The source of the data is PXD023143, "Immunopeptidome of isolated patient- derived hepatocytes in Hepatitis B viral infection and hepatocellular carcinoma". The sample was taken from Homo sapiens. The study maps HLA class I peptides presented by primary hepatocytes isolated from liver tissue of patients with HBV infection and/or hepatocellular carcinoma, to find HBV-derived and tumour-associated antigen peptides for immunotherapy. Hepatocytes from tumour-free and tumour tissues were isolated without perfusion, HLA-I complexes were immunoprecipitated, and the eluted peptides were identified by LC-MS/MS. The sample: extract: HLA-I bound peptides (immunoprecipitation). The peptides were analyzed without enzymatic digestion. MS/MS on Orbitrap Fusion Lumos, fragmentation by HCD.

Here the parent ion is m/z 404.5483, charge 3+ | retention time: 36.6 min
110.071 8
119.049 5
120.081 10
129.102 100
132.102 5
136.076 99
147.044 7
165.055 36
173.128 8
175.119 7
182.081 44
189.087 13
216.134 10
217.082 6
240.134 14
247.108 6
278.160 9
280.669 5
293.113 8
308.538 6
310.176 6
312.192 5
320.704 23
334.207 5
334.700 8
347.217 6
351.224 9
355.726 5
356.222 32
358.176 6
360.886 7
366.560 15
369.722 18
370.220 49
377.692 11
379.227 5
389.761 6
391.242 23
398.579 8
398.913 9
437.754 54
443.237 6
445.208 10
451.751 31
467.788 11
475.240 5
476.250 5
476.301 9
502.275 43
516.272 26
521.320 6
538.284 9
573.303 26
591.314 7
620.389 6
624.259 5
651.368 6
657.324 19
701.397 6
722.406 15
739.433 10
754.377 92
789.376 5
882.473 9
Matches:
1. LSEKPPYSKY, near certain, 99%
Modifications: none; Molecular formula: C57H86N12O17; Calculated mass: 1210.6234 Da; Error: -0.3 ppm; Matched intensity: 32%; Bond coverage: 5 of 9; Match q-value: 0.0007; From protein: Pleckstrin homology-like domain family B member 2 (PHLDB2, Q86SQ0); Organism: Homo sapiens; Observed mass: 1210.623 Da
Explained peaks:
110.071 8 unassigned
119.049 5 unassigned
120.081 10 unassigned
129.102 100 unassigned
132.102 5 unassigned
136.076 99 Imm-Y
147.044 7 unassigned
165.055 36 unassigned
173.128 8 a2
175.119 7 unassigned
182.081 44 y1
189.087 13 unassigned
216.134 10 unassigned
217.082 6 unassigned
240.134 14 unassigned
247.108 6 unassigned
278.160 9 b5++
280.669 5 unassigned
293.113 8 unassigned
308.538 6 unassigned
310.176 6 y2
312.192 5 unassigned
320.704 23 unassigned
334.207 5 unassigned
334.700 8 unassigned
347.217 6 unassigned
351.224 9 unassigned
355.726 5 unassigned
356.222 32 unassigned
358.176 6 int PPY
360.886 7 unassigned
366.560 15 unassigned
369.722 18 unassigned
370.220 49 unassigned
377.692 11 y6++
379.227 5 unassigned
389.761 6 unassigned
391.242 23 unassigned
398.579 8 unassigned
398.913 9 unassigned
437.754 54 unassigned
443.237 6 unassigned
445.208 10 int PPYS
451.751 31 unassigned
467.788 11 unassigned
475.240 5 unassigned
476.250 5 int PYSK
476.301 9 unassigned
502.275 43 unassigned
516.272 26 unassigned
521.320 6 unassigned
538.284 9 b5-NH3
573.303 26 int PPYSK
591.314 7 unassigned
620.389 6 unassigned
624.259 5 unassigned
651.368 6 unassigned
657.324 19 y5
701.397 6 unassigned
722.406 15 unassigned
739.433 10 unassigned
754.377 92 y6
789.376 5 unassigned
882.473 9 y7